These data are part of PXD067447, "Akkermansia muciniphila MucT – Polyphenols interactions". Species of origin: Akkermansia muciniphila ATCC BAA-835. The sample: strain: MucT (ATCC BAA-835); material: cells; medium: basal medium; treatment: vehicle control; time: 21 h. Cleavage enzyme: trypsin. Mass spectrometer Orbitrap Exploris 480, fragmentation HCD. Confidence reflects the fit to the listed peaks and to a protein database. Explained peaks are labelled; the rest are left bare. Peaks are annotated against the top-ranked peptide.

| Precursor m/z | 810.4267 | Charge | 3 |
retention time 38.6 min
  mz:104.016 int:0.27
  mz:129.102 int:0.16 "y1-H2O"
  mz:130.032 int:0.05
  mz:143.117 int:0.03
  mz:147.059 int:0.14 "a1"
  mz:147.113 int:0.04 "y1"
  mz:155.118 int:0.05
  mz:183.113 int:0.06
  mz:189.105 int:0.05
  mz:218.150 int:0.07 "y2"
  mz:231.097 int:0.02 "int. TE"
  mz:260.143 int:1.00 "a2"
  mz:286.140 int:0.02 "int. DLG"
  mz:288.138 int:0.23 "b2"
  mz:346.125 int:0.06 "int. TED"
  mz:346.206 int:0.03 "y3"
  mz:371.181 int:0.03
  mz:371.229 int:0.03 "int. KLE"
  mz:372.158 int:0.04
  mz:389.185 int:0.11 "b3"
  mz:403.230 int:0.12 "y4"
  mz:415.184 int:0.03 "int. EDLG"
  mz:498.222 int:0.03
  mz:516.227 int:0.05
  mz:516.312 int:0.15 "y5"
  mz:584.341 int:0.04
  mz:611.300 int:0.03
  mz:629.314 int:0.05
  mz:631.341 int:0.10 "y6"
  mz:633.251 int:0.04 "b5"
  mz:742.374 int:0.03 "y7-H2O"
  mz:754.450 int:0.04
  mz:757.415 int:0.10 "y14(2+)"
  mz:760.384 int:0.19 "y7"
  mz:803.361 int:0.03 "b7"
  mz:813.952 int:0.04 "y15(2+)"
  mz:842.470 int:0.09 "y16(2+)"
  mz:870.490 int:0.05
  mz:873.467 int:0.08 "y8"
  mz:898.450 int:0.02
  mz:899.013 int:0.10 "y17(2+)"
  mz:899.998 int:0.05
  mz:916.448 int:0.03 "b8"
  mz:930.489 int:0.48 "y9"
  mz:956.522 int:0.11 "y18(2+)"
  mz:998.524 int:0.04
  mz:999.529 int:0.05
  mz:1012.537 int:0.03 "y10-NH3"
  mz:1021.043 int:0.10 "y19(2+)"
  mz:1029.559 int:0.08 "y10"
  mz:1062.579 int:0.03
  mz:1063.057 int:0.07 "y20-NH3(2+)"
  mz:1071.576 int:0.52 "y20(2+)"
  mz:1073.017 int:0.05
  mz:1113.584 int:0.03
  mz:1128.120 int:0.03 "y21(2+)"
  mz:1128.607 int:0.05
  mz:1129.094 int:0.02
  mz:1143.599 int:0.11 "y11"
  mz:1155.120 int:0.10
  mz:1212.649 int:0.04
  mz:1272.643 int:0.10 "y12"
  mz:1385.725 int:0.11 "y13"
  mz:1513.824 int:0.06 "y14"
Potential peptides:
* C[+71.0371]ITEDLGIKLENVGIEDLGQAK (highly likely)
Molecular formula: C104H177N27O37S | Monoisotopic mass: 2428.2519 Da | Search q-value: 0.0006 | Protein match: Chaperonin GroEL (groEL, B2UKV8) | Precursor neutral mass: 2428.258 Da